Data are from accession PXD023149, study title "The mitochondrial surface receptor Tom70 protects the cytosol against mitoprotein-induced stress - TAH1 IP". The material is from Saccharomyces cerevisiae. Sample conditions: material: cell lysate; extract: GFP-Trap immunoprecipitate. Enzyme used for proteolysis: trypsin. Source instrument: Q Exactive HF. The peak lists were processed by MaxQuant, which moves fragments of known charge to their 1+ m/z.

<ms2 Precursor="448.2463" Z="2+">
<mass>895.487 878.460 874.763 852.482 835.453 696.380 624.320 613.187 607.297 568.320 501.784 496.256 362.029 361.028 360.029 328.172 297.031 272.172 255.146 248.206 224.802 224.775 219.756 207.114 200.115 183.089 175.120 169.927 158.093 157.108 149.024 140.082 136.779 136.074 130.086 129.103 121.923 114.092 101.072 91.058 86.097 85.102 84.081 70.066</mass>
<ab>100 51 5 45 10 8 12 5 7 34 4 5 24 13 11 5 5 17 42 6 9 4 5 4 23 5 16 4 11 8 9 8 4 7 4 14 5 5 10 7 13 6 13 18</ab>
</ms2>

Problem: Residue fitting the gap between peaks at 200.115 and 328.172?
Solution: Observed difference: 128.057. Matching residue: glutamine (Q). Residue mass: 128.059.

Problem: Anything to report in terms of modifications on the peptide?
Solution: Yes, namely carbamylation on the N-terminus.

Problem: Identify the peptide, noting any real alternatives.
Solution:
1) (carb)-RQPAQPR: 0.85
2) another sequence or form: 0.15

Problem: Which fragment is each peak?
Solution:
70.07 imm P
101.07 imm Q
157.11 y1-H2O
158.09 y1-NH3
175.12 y1
200.12 b1
255.15 y2-NH3
272.17 y2
328.17 b2
496.26 b4
568.32 y5
607.30 b5-NH3
624.32 b5
696.38 y6
895.49 precursor

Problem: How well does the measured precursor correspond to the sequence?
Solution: The calculated m/z comes out at 448.2465, for an error of -0.4 ppm.